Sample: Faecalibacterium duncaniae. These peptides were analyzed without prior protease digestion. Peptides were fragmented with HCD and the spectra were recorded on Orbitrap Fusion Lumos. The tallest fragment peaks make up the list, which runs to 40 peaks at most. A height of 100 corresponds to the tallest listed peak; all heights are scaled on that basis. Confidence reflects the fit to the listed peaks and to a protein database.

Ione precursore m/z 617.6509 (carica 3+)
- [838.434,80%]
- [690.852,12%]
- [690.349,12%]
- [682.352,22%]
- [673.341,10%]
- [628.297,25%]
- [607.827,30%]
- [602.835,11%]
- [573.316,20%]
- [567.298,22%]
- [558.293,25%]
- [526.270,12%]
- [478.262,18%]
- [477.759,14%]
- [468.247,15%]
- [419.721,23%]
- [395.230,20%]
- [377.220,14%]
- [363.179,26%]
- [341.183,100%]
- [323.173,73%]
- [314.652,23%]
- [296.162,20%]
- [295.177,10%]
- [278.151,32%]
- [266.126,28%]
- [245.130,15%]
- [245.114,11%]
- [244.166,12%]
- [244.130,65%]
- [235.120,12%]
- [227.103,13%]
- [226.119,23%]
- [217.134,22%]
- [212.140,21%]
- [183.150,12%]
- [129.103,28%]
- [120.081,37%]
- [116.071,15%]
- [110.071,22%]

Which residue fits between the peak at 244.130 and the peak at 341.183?
Gap 97.053: proline (P), residue mass 97.053.

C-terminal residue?
Q (glutamine).

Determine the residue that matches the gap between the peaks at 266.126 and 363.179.
Observed 97.053, residue mass 97.053, matched to proline (P).

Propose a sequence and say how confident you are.
HQPHQPLPPTVMFPPQ [99%]

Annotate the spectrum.
110.07,immonium H
120.08,immonium F
217.13,int. FP-CO
226.12,y2-H2O
227.10,y2-NH3
235.12,int. PH
244.13,y2
245.13,int. FP
266.13,b2
278.15,int. PPT-H2O
296.16,int. PPT
314.65,b5(2+)
323.17,y3-H2O
341.18,y3
363.18,b3
395.23,int. PPTV
419.72,b7(2+)
468.25,b8(2+)
526.27,int. PPTVM
558.29,b10-H2O(2+)
567.30,b10(2+)
573.32,int. PHQPL
607.83,b11-H2O(2+)
628.30,b5
673.34,b12-H2O(2+)
682.35,b12(2+)
838.43,b7

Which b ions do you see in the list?
b2, b3, b5, b7, b8, b10 and b12.

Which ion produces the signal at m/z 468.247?
The ion at m/z 468.247 is b8(2+), corresponding to the first 8 residues (HQPHQPLP), charge 2+.